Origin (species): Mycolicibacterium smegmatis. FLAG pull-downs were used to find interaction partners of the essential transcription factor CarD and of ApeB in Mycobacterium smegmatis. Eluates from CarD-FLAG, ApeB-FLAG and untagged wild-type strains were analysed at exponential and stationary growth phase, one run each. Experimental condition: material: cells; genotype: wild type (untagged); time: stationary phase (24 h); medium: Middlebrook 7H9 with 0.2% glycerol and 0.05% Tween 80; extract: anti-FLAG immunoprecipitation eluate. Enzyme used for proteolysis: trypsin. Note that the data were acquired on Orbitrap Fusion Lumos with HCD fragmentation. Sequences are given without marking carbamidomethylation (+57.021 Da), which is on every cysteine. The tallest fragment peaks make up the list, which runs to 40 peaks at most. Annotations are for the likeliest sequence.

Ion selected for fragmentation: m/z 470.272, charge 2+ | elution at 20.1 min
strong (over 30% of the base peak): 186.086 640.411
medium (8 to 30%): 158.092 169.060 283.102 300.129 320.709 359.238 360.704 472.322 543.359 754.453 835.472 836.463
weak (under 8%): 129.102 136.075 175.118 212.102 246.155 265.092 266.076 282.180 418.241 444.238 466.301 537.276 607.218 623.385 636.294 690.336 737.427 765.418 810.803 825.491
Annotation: a2 (158.092) | b2-NH3 (169.060) | y1 (175.118) | b2 (186.086) | internal NP (212.102) | y2 (246.155) | internal PAL (282.180) | b3-NH3 (283.102) | b3 (300.129) | y6^2 (320.709) | y3 (359.238) | internal PALIA (466.301) | y4 (472.322) | y5 (543.359) | y6-NH3 (623.385) | y6 (640.411) | y7-NH3 (737.427) | y7 (754.453) | b8 (765.418) | y8 (825.491)
Candidates:
* NANPALIAR (prob. 99%)
Mods: none
Formula: C40H70N14O12
Matched intensity: 82%
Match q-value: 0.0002
From protein: Binding-protein-dependent transport systems inner membrane component (MSMEI_0625, I7G245)
Species: Mycolicibacterium smegmatis
Precursor neutral mass: 938.529 Da